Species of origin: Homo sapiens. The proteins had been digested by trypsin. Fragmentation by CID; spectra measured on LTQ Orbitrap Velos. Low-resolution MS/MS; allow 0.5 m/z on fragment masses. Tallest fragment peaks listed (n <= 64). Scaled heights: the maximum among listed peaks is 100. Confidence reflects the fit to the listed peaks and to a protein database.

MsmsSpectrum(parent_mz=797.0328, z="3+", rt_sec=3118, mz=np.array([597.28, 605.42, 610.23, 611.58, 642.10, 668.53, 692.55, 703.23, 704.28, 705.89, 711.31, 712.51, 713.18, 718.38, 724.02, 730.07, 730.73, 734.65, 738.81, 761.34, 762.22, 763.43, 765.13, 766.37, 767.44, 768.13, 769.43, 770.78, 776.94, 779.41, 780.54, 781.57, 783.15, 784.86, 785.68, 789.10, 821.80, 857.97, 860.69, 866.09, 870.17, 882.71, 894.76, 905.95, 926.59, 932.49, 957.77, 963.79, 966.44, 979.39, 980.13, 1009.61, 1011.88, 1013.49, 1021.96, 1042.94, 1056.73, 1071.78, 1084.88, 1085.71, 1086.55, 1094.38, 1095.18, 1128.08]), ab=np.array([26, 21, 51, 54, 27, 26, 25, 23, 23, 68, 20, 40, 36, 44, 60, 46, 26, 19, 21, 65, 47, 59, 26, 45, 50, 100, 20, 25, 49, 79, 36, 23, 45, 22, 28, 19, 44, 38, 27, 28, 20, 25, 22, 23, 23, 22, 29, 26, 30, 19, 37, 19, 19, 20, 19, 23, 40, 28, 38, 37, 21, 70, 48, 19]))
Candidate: LNVAGAGGGGDSGGGPGAATDGNFTAGLA
Chance of being right: 0.60
Peak annotations:
* 966.44 = y10
* 1013.49 = b13
* 712.51 = b19²⁺
* 905.95 = b23²⁺
* 979.39 = b24²⁺
* 1094.38 = b27²⁺